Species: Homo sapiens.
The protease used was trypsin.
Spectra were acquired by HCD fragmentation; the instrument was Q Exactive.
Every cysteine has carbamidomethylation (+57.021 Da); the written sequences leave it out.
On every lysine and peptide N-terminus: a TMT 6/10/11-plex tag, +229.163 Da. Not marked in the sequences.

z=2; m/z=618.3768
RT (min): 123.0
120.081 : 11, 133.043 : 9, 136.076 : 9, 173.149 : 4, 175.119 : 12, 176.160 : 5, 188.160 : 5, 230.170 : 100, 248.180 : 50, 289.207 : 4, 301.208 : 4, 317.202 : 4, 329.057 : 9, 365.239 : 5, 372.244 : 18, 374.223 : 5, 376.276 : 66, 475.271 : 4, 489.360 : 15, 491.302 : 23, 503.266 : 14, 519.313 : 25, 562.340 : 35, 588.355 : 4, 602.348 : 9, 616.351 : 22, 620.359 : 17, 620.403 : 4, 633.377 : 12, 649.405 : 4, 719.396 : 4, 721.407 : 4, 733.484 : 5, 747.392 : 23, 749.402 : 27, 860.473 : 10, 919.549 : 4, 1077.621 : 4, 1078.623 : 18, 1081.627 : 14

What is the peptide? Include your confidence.
SGELMIK
How sure: 0.99

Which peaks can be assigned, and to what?
* 230.17 = whole tag
* 289.21 = a1+
* 317.20 = b1+
* 374.22 = b2+
* 376.28 = y1+
* 475.27 = a3+
* 489.36 = y2+
* 503.27 = b3+
* 588.36 = a4+
* 616.35 = b4+
* 620.40 = y3+
* 719.40 = a5+
* 733.48 = y4+
* 747.39 = b5+
* 860.47 = b6+
* 919.55 = y6+